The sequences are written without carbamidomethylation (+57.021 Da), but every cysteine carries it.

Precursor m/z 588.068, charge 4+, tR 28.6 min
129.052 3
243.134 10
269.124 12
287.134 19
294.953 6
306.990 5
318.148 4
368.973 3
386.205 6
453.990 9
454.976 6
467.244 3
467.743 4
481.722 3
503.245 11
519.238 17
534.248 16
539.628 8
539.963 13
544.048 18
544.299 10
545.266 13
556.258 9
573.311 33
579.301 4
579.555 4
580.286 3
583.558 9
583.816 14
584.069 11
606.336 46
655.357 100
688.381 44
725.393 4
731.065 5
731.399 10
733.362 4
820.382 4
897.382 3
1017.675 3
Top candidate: GTQVFVTEQNPRPPKNRPAGR
Match confidence: 0.90
Competing matches: none
Molecular formula: C101H165N35O30; Theoretical neutral mass: 2348.2462 Da; Matched intensity: 63%; Bonds covered: 6 of 20; From protein: Signal-regulatory protein delta (SIRPD, Q9H106); Position in protein: 134-154; Species: Homo sapiens; Measured neutral mass: 2348.243 Da; Stretches of unproven order: G1-T2, E8-R21
Ion assignments: 539.628 y14+++, 573.311 y15+++, 606.336 y16+++, 655.357 y17+++, 688.381 y18+++, 731.065 y19+++, 287.134 b3, 386.205 b4, 269.124 b3-H2O, 583.816 parent-NH3++++, 539.963 y14+++ isotope, 584.069 parent-NH3++++ isotope, 731.399 y19+++ isotope

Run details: In terms of species, the sample is from Homo sapiens. Peptides were generated by digestion with trypsin. The fragmentation method was HCD.